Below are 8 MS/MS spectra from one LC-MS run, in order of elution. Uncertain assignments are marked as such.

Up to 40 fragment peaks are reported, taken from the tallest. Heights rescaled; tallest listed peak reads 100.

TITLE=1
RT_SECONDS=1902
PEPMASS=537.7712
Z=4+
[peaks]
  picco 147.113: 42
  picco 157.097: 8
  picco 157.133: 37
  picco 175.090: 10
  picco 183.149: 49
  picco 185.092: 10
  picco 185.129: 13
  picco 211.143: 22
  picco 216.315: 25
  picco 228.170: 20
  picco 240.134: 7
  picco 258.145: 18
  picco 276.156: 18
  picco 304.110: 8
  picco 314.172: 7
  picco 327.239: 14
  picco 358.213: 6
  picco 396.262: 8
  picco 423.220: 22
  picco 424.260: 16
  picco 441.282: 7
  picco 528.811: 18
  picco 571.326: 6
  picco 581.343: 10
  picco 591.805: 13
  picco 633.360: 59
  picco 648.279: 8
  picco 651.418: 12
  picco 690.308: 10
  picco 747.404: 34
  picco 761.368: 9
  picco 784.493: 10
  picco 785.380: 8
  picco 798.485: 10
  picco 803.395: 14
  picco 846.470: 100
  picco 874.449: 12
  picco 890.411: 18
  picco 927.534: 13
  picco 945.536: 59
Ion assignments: y1 (147.11) | a2 (157.10) | b2 (185.09) | y5 (581.34) | y11(2+) (591.81) | b7 (690.31) | b8-H2O (785.38) | b8 (803.40)
Suggested sequence: SPPSYSALYPSSDSKPSHLK
Est. probability: 90%
Alternatives: none
Mass error: +1.0 ppm | Stretches of unproven order: S1-P2, P3-A7, P10-K15, P16-L19
Another precursor seems to contribute: KVVNPLFEK [z=2] - b2 (228.17) | y2 (276.16) | b3 (327.24) | y3 (423.22) | b4 (441.28) | y5 (633.36) | b6 (651.42) | y6 (747.40) | b7 (798.49) | y7 (846.47) | b8 (927.53) | y8 (945.54)

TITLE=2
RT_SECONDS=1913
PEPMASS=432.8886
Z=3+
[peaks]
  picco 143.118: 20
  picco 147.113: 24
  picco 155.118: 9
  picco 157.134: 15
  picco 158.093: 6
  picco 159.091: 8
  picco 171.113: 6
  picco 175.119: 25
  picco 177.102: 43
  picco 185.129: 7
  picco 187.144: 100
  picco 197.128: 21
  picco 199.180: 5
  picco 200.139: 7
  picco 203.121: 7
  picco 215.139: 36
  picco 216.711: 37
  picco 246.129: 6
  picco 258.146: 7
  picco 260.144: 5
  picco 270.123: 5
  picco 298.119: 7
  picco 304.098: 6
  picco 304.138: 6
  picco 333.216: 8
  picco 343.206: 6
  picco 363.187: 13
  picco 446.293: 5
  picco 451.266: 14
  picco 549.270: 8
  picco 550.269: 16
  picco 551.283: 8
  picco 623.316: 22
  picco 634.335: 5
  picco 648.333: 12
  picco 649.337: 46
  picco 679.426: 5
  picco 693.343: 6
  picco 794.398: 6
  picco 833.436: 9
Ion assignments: y1 (147.11) | a2 (177.10) | y4-NH3(2+) (215.14) | y3 (333.22) | y4 (446.29) | y7 (833.44)
Suggested sequence: GFMKEEEISVK
Est. probability: 90%
Alternatives: none
Mass error: +0.6 ppm | Stretches of unproven order: G1-K4, S9-V10

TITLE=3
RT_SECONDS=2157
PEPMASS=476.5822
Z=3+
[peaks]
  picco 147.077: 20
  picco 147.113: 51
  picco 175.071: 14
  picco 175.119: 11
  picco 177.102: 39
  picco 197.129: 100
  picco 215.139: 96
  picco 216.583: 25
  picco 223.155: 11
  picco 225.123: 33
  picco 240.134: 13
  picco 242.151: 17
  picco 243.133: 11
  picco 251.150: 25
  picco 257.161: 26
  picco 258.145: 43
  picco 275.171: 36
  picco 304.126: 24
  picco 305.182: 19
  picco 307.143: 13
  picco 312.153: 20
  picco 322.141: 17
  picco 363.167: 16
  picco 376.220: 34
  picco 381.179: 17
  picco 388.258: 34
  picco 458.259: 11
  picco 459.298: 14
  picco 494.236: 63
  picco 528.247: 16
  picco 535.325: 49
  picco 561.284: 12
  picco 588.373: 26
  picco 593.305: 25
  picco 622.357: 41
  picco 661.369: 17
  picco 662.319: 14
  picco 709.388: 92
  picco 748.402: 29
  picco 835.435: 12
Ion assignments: y1 (147.11) | a2 (223.16) | b2 (251.15) | y3 (305.18) | y4 (376.22) | y5-NH3 (458.26) | b5 (494.24) | y6 (588.37) | b6 (593.31) | y7 (748.40) | y8 (835.44)
Suggested sequence: HLGGEVSC[Carbamidomethyl]LVAGTK
Est. probability: 99%
Alternatives: none
Mass error: +0.6 ppm | Stretches of unproven order: H1-L2, G3-E5, L9-V10, G12-T13

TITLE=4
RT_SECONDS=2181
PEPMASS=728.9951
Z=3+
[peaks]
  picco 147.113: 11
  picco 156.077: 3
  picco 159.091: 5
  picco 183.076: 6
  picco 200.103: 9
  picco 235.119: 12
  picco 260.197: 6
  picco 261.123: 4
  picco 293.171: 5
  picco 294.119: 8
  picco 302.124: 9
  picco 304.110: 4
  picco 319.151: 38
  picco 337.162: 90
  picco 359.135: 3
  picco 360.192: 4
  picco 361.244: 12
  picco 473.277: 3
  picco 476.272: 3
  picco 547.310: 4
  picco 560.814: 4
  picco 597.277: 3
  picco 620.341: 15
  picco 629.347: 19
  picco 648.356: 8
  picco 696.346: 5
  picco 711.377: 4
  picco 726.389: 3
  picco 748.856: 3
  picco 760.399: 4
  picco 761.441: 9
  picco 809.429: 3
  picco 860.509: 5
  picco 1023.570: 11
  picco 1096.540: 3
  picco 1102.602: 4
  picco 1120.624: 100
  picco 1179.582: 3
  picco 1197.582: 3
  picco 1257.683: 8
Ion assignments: Imm-W (159.09) | b3 (359.14) | y6 (711.38) | y13(2+) (748.86) | y10-NH3 (1179.58)
Suggested sequence: WGDAMQGDQELDQERPPGR
Est. probability: 60%
Alternatives: none
Another precursor seems to contribute: AQHPYVLTADTLK [z=2] - y1 (147.11) | b2 (200.10) | y2 (260.20) | b3 (337.16) | y3 (361.24) | y4 (476.27) | y5 (547.31) | b5 (597.28) | y6 (648.36) | b6 (696.35) | y7 (761.44) | b7 (809.43) | y8 (860.51) | y9 (1023.57) | b10 (1096.54) | y10 (1120.62) | y11 (1257.68)

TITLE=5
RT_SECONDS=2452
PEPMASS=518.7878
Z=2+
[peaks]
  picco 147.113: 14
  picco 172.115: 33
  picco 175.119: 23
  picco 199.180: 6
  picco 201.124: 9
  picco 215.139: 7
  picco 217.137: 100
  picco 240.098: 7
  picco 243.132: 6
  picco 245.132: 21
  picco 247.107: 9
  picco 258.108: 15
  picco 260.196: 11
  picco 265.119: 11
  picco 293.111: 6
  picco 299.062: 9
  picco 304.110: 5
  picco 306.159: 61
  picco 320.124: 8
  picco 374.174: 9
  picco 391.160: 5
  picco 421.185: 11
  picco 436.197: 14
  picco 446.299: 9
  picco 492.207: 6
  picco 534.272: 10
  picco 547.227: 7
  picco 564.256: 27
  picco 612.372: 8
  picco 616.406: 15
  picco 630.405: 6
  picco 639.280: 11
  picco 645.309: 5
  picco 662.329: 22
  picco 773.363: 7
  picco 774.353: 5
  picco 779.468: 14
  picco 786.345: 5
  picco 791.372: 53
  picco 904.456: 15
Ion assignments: y1 (147.11) | b3-H2O (240.10) | b3 (258.11) | y2 (260.20) | y4 (446.30) | y6 (616.41) | y7 (779.47)
Suggested sequence: GAEYVASVLK
Est. probability: 90%
Alternatives: none
Mass error: +1.0 ppm | Stretches of unproven order: G1-E3, V5-A6, S7-V8
Another precursor seems to contribute: MLEQLDMR [z=2] - y1 (175.12) | b2 (245.13) | y2 (306.16) | b3 (374.17) | y3 (421.19) | y4 (534.27) | y5 (662.33) | y6 (791.37) | y7 (904.46)

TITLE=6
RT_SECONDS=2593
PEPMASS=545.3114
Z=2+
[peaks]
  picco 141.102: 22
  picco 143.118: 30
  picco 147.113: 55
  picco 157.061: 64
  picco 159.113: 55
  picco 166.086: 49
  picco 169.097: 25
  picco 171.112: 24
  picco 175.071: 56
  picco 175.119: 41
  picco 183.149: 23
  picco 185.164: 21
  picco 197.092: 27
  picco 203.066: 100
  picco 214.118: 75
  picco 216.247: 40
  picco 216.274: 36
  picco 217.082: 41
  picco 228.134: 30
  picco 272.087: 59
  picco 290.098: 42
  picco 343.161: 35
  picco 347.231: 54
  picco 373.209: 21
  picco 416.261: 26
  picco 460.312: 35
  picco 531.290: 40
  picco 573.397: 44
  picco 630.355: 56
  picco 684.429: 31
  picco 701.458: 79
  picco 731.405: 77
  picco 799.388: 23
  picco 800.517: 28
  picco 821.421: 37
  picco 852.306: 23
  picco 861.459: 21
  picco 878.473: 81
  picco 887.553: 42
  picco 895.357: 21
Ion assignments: y1 (147.11) | a2 (175.07) | b2 (203.07) | b3-H2O (272.09) | b3 (290.10) | y3 (347.23) | y4 (460.31) | y5 (573.40) | y6-NH3 (684.43) | y6 (701.46) | y7 (800.52) | y8 (887.55)
Suggested sequence: SDSVQLLTVK
Est. probability: 99%
Alternatives: none
Mass error: +0.5 ppm | Stretches of unproven order: S1-D2, T8-V9
Another precursor seems to contribute: VNFTVDQIR [z=2] - y1 (175.12) | b2 (214.12) | y3 (416.26) | y4 (531.29) | y5 (630.36) | y6 (731.41) | y7 (878.47)

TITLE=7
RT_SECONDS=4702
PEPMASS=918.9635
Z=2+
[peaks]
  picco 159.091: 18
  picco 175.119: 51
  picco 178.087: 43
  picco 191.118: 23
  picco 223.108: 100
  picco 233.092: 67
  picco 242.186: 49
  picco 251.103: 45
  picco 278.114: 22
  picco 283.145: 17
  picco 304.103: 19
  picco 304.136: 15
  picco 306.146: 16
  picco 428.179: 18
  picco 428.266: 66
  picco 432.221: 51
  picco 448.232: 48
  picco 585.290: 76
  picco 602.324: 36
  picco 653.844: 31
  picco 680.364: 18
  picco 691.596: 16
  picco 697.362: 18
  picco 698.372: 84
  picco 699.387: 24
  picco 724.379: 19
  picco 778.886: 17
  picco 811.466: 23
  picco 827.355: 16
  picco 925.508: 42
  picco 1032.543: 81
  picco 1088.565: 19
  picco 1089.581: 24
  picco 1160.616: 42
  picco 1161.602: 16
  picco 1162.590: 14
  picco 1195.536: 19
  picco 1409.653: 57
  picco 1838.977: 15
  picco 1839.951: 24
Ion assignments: Imm-W (159.09) | b2 (242.19) | b3 (428.27) | y6 (680.36) | y13 (1409.65)
Suggested sequence: LKWPLSEMGDGVFETK
Est. probability: 60%
Alternatives: none

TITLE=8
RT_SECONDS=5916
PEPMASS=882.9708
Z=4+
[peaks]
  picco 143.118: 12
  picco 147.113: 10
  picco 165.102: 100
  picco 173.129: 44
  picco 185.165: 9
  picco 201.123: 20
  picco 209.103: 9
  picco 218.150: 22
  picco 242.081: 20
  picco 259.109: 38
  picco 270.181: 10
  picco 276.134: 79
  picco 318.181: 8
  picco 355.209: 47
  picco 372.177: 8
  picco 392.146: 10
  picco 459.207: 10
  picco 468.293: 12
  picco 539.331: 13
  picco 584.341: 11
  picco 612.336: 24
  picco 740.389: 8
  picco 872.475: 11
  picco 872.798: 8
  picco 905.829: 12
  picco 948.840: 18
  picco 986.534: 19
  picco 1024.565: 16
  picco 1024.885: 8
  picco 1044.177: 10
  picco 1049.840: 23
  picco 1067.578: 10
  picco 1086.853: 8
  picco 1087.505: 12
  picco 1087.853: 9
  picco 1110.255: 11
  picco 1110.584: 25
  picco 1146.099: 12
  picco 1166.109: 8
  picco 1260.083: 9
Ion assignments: y1 (147.11) | a2 (173.13) | b2 (201.12) | y2 (218.15) | int EEL (372.18) | b4 (459.21) | y25(3+) (905.83) | y26(3+) (948.84) | y27(3+) (986.53) | y30(3+) (1110.26) | y30(3+) iso1 (1110.58) | y21(2+) (1166.11)
Suggested sequence: TVEELLETGLIQVATKEEELNAIRTENSSLAK
Est. probability: 90%
Alternatives: none
Mass error: -0.8 ppm | Stretches of unproven order: T1-V2, T8-I11, Q12-L30

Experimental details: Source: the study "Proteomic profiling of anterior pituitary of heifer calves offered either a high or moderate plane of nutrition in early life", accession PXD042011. organism=Bos taurus. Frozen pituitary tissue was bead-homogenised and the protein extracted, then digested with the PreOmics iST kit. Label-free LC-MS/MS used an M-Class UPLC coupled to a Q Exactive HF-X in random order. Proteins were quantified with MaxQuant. Sample details: material: anterior pituitary; time: 21 weeks of age. The protein sample was treated with trypsin for digestion. Precursor fragmentation: HCD.